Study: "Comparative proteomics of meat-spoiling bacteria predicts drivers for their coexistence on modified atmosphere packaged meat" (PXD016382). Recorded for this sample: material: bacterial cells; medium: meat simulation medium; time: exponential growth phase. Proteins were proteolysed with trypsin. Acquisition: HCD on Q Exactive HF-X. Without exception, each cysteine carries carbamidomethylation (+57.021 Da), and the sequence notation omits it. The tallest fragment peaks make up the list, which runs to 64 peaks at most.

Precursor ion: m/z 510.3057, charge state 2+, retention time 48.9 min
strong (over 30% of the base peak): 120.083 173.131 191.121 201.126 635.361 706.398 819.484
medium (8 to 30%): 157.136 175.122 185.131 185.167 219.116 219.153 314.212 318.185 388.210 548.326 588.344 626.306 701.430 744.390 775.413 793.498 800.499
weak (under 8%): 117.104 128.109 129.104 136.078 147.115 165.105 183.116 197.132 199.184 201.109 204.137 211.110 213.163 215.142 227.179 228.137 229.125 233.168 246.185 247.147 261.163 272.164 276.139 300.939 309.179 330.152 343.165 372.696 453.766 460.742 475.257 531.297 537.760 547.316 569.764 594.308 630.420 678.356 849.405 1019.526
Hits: {"SLLASPYLR": "99%"}
Modifications: none; Error: +15.4 ppm; Matched intensity: 47%; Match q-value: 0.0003; Neutral mass: 1018.597 Da
Annotation: 136.078 -> immonium Y; 157.136 -> internal-LA-CO; 173.131 -> a_2; 175.122 -> y_1; 183.116 -> b_2-H2O; 185.131 -> internal-LA; 199.184 -> internal-LL-CO; 201.126 -> b_2; 227.179 -> internal-LL; 272.164 -> internal-LAS; 309.179 -> y_5-H2O²⁺; 314.212 -> b_3; 318.185 -> y_5²⁺; 531.297 -> y_4-NH3; 548.326 -> y_4; 635.361 -> y_5; 706.398 -> y_6; 819.484 -> y_7
Probable co-eluting peptide: AFVIINDVK (2+), giving 147.115 -> y_1; 219.116 -> b_2; 246.185 -> y_2; 475.257 -> y_4; 588.344 -> y_5; 701.430 -> y_6; 800.499 -> y_7